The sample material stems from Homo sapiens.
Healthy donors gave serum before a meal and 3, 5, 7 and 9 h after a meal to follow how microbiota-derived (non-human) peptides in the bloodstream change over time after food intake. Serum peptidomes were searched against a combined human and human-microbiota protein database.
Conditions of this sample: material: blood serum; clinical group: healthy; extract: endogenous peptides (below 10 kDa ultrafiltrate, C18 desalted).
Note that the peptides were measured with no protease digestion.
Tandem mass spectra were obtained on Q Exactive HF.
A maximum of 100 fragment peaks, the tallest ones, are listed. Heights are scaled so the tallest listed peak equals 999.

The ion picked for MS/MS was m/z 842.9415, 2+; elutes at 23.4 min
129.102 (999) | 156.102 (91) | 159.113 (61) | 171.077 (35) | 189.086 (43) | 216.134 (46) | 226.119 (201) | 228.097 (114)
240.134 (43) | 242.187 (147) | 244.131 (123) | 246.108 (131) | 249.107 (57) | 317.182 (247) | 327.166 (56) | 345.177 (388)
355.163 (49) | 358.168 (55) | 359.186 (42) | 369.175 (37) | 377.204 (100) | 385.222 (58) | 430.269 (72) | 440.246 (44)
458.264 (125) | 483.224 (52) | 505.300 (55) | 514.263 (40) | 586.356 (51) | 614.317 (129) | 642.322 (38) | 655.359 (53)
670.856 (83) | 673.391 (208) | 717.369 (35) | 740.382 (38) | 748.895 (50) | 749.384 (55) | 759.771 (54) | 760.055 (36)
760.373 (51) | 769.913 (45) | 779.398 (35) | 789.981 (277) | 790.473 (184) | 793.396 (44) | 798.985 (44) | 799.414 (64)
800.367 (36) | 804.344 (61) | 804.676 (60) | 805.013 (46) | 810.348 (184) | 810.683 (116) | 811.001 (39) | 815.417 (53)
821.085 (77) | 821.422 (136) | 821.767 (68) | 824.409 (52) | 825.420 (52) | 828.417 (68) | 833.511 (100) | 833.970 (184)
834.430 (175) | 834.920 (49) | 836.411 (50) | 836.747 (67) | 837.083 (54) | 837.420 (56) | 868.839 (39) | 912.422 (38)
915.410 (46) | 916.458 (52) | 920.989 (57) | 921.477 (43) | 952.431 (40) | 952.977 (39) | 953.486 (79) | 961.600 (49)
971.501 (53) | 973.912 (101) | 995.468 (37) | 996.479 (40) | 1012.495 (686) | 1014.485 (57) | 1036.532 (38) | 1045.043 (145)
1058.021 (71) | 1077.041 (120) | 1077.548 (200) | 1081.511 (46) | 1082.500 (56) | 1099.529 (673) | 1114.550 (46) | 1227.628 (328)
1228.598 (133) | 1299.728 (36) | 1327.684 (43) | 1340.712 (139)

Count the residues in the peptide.
15 residues.

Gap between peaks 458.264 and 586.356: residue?
A difference of 128.092 is observed; it matches lysine (K), residue mass 128.095.

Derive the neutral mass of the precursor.
1683.868 Da, the result of (m/z minus 1.00728) times 2.

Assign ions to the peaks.
mz,ion
358.168,y3 +PNQ
514.263,y4 +R
642.322,y5 +Q
828.417,y6 +W
1012.495,y8 +PS
1099.529,y9 +S
1227.628,y10 +K
614.317,y10 2+
1340.712,y11 +I
670.856,y11 2+
748.895,y13 2+ +GV
799.414,y14 2+ +T
189.086,b2 +ST
246.108,b3 +G
345.177,b4 +V
458.264,b5 +I
586.356,b6 +K
673.391,b7 +S
769.913,b14 2+
995.468,y8-NH3
1081.511,y9-H2O
1082.500,y9-NH3
740.382,y13-NH3 2+
171.077,b2-H2O
228.097,b3-H2O
327.166,b4-H2O
440.246,b5-H2O
377.204,b8-NH3 2+
655.359,b12-H2O 2+
317.182,a4
430.269,a5
834.430,p-NH3 2+
996.479,y8-NH3 13C

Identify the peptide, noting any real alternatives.
STGVIKSPSWQRPNQ, 98%

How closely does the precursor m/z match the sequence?
The calculated m/z equals 842.9419; accordingly, the error equals -0.5 ppm.

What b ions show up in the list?
b2, b3, b4, b5, b6, b7 and b14.

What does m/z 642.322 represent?
Peak m/z 642.322 -> y5: the last 5 residues (QRPNQ), charge 1+.